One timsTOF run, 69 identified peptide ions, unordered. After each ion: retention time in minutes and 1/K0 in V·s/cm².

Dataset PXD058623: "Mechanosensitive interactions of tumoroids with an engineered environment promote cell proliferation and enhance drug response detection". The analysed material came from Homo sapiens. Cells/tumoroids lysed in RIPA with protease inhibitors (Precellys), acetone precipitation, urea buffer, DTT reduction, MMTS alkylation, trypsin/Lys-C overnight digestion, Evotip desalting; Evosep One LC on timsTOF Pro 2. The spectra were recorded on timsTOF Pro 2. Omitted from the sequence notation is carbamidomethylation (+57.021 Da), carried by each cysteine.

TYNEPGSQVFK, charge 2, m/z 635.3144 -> 1/K0 0.886, RT 18.0 min
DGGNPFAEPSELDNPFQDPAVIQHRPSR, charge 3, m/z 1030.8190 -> 1/K0 1.052, RT 33.2 min
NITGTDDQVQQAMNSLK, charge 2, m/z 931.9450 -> 1/K0 1.089, RT 29.9 min
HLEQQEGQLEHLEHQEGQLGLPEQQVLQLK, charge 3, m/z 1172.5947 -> 1/K0 1.184, RT 31.6 min
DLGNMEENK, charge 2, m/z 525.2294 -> 1/K0 0.813, RT 11.9 min
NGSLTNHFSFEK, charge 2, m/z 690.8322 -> 1/K0 0.924, RT 19.9 min
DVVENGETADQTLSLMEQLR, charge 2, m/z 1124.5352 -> 1/K0 1.181, RT 38.5 min
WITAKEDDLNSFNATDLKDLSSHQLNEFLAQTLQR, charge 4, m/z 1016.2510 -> 1/K0 0.988, RT 41.2 min
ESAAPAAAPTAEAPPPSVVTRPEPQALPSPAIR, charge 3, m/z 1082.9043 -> 1/K0 1.056, RT 28.7 min
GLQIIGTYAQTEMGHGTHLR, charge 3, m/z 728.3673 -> 1/K0 0.924, RT 28.1 min
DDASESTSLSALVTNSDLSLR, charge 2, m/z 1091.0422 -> 1/K0 1.195, RT 38.0 min
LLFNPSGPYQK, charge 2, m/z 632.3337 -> 1/K0 0.905, RT 28.3 min
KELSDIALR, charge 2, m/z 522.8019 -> 1/K0 0.839, RT 16.9 min
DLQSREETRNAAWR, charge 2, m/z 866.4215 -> 1/K0 1.077, RT 16.8 min
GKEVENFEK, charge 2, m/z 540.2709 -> 1/K0 0.836, RT 8.2 min
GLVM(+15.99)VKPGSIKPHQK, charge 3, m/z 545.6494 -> 1/K0 0.825, RT 10.8 min
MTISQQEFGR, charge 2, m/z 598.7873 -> 1/K0 0.855, RT 19.5 min
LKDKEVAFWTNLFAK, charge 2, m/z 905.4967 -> 1/K0 1.118, RT 36.6 min
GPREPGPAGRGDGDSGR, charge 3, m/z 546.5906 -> 1/K0 0.828, RT 5.4 min
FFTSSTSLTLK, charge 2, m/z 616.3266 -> 1/K0 0.905, RT 29.4 min
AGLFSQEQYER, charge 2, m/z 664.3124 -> 1/K0 0.924, RT 22.1 min
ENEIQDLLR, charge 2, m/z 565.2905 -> 1/K0 0.848, RT 12.4 min
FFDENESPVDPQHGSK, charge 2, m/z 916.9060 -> 1/K0 1.086, RT 18.5 min
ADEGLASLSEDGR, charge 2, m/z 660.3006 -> 1/K0 0.911, RT 19.9 min
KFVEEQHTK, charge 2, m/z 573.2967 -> 1/K0 0.835, RT 5.4 min
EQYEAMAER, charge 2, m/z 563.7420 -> 1/K0 0.841, RT 11.8 min
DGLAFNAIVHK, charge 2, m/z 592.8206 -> 1/K0 0.890, RT 27.2 min
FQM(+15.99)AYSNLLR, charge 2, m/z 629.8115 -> 1/K0 0.931, RT 26.9 min
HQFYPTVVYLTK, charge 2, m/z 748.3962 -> 1/K0 0.994, RT 29.2 min
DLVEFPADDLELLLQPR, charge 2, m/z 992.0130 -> 1/K0 1.138, RT 40.7 min
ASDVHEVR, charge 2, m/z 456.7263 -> 1/K0 0.780, RT 5.2 min
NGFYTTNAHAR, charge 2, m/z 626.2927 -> 1/K0 0.868, RT 9.7 min
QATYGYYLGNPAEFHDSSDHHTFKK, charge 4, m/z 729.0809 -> 1/K0 0.891, RT 21.3 min
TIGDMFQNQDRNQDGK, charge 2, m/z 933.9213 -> 1/K0 1.059, RT 18.8 min
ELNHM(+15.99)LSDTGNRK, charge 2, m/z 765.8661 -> 1/K0 0.975, RT 6.7 min
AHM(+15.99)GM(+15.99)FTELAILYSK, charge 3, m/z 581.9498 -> 1/K0 0.851, RT 32.5 min
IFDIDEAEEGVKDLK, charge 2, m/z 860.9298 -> 1/K0 1.137, RT 32.2 min
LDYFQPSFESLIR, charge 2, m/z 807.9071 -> 1/K0 1.009, RT 40.2 min
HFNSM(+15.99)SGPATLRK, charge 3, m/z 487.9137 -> 1/K0 0.776, RT 8.2 min
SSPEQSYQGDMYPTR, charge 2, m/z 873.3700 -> 1/K0 1.011, RT 17.0 min
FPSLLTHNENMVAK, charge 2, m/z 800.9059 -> 1/K0 1.057, RT 26.5 min
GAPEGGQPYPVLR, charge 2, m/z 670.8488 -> 1/K0 0.914, RT 21.0 min
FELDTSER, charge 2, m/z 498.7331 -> 1/K0 0.807, RT 17.9 min
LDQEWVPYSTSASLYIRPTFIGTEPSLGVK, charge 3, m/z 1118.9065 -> 1/K0 1.104, RT 39.9 min
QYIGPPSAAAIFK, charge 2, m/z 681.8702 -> 1/K0 0.959, RT 33.1 min
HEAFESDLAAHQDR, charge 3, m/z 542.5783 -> 1/K0 0.820, RT 12.3 min
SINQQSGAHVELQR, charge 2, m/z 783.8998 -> 1/K0 1.021, RT 11.2 min
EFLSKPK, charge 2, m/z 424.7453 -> 1/K0 0.762, RT 9.9 min
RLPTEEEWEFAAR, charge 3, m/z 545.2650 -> 1/K0 0.823, RT 27.5 min
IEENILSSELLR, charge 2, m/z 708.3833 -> 1/K0 0.973, RT 34.9 min
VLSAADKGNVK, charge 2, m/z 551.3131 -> 1/K0 0.855, RT 7.0 min
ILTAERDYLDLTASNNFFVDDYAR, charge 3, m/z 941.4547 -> 1/K0 0.999, RT 38.6 min
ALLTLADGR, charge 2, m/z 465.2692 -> 1/K0 0.784, RT 25.4 min
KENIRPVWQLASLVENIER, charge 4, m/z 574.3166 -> 1/K0 0.851, RT 40.5 min
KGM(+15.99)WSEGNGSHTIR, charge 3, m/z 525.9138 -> 1/K0 0.808, RT 8.1 min
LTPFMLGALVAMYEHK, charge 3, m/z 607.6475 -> 1/K0 0.885, RT 42.2 min
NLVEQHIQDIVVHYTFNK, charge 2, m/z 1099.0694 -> 1/K0 1.235, RT 36.0 min
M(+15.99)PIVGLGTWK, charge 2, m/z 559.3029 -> 1/K0 0.852, RT 30.5 min
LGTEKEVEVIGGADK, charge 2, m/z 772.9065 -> 1/K0 1.021, RT 16.8 min
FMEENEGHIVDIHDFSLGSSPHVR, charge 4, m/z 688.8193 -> 1/K0 0.907, RT 30.1 min
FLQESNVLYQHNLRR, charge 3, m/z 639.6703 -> 1/K0 0.856, RT 20.6 min
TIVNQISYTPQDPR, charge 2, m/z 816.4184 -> 1/K0 0.996, RT 23.2 min
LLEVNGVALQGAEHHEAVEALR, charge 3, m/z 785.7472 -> 1/K0 1.005, RT 27.9 min
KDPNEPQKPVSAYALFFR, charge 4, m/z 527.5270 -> 1/K0 0.825, RT 32.1 min
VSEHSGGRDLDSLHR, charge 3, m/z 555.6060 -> 1/K0 0.792, RT 8.2 min
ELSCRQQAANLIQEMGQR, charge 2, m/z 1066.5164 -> 1/K0 1.167, RT 30.7 min
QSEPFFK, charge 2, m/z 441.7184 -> 1/K0 0.798, RT 20.0 min
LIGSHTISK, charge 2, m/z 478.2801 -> 1/K0 0.807, RT 8.9 min
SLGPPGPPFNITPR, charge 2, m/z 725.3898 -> 1/K0 0.957, RT 32.6 min